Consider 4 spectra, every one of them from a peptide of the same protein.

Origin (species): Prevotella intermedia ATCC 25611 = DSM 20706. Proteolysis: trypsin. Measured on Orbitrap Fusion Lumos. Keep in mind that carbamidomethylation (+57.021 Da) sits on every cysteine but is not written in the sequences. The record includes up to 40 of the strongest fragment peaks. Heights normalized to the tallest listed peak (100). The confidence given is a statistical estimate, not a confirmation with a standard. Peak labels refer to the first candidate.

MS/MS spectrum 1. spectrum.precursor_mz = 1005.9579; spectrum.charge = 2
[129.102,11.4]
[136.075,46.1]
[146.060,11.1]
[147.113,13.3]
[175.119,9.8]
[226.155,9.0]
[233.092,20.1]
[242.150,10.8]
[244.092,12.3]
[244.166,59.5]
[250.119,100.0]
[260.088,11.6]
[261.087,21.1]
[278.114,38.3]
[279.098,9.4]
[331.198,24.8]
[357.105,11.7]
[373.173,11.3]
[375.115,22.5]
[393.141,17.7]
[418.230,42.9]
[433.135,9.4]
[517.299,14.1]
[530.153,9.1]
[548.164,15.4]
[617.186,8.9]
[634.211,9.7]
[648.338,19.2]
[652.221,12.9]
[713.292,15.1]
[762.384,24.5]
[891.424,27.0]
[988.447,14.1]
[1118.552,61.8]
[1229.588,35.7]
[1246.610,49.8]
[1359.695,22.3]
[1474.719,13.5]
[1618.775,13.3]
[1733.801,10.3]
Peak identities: 147.113 [y1], 244.166 [y2], 331.198 [y3], 418.230 [y4], 517.299 [y5], 648.338 [y6], 762.384 [y7], 891.424 [y8], 1118.552 [y10], 1246.610 [y11], 1359.695 [y12], 1474.719 [y13], 1618.775 [y15], 1733.801 [y16], 278.114 [b2], 393.141 [b3], 652.221 [b6], 129.102 [y1-18], 226.155 [y2-18], 1229.588 [y11-17], 261.087 [b2-17], 433.135 [b4-17], 634.211 [b6-18], 250.119 [a2], 242.150 [internal IQ], 244.092 [internal NE], 260.088 [internal DGS], 279.098 [internal YD], 373.173 [internal GSDI], 375.115 [internal DGSD], 136.075 [immonium Y]
Peptide matches:
- NYDGSDIQLNENMVSSPK [0.99]

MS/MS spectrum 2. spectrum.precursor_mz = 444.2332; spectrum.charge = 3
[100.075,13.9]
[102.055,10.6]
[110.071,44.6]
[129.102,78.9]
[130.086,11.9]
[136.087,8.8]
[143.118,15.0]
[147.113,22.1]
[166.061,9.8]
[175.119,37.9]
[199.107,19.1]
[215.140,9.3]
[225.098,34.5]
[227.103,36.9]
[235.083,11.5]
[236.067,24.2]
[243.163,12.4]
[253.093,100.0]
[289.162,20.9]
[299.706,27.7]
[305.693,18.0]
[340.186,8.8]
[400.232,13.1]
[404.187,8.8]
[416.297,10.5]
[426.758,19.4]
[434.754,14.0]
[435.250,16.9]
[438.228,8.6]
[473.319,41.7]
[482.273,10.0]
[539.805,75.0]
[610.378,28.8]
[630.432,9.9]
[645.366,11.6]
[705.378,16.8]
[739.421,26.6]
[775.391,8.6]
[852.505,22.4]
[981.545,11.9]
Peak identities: 175.119 [y1], 416.297 [y3], 473.319 [y4], 610.378 [y5], 305.693 [y5^2], 739.421 [y6], 852.505 [y7], 426.758 [y7^2], 981.545 [y8], 539.805 [y9^2], 253.093 [b2], 482.273 [y8-18^2], 235.083 [b2-18], 225.098 [a2], 438.228 [parent-18^3], 199.107 [internal PE-28], 227.103 [internal PE], 340.186 [internal PEI], 102.055 [immonium E], 110.071 [immonium H]
Peptide matches:
- DHPEIEHGKIR [0.99]

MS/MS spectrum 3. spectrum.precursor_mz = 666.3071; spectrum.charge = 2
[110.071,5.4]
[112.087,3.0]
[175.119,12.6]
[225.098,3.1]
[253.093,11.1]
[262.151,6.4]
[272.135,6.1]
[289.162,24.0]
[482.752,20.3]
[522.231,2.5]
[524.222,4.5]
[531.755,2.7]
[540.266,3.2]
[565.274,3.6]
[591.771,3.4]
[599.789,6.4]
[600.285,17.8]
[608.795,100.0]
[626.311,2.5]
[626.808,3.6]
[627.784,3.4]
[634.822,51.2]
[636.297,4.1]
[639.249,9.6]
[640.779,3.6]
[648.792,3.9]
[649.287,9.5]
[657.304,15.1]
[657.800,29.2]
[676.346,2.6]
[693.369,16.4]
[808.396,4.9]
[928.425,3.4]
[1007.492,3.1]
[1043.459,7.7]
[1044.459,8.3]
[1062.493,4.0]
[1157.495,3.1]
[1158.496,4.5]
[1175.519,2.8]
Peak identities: 175.119 [y1], 289.162 [y2], 565.274 [y4], 693.369 [y5], 808.396 [y6], 482.752 [y7^2], 540.266 [y8^2], 608.795 [y9^2], 253.093 [b2], 524.222 [b4], 639.249 [b5], 1043.459 [b8], 522.231 [b8^2], 1157.495 [b9], 272.135 [y2-17], 676.346 [y5-17], 1062.493 [y8-17], 531.755 [y8-17^2], 599.789 [y9-18^2], 600.285 [y9-17^2], 225.098 [a2], 657.304 [parent-18^2], 657.800 [parent-17^2], 110.071 [immonium H], 112.087 [immonium R-17], 1044.459 [b8 isotope]
Peptide matches:
- DHDRDKFENR [0.99]

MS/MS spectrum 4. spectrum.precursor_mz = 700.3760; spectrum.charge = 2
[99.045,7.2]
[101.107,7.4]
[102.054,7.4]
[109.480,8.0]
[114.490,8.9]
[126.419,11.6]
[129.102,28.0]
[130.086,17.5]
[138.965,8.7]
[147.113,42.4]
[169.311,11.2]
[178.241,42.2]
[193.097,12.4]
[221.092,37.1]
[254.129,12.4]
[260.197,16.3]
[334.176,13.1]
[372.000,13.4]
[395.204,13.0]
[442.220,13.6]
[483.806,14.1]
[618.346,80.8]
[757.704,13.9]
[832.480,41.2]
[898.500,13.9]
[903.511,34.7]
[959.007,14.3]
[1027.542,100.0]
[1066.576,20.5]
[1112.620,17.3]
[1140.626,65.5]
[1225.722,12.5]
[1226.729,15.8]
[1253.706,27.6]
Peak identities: 147.113 [y1], 618.346 [y6], 832.480 [y8], 903.511 [y9], 1066.576 [y10], 221.092 [b2], 334.176 [b3], 129.102 [y1-18], 130.086 [y1-17], 193.097 [a2], 101.107 [immonium K]
Peptide matches:
- GYIYATLPATTTK [0.99]
Probable co-eluting peptide: IRELLEGSELIK, 2+, precursor 700.41. Ions: 260.197 [y2], 898.500 [b8], 1027.542 [b9], 1140.626 [b10], 1253.706 [b11]

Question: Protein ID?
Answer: Peptidase T (pepT, A0A2A6EH26).

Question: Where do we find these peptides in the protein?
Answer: GYIYATLPATTTK (55-67), NYDGSDIQLNENMVSSPK (96-113), DHPEIEHGKIR (155-165), DHDRDKFENR (280-289).

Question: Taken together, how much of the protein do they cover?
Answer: Residues covered: 52; residues in the protein: 407; coverage: 13%.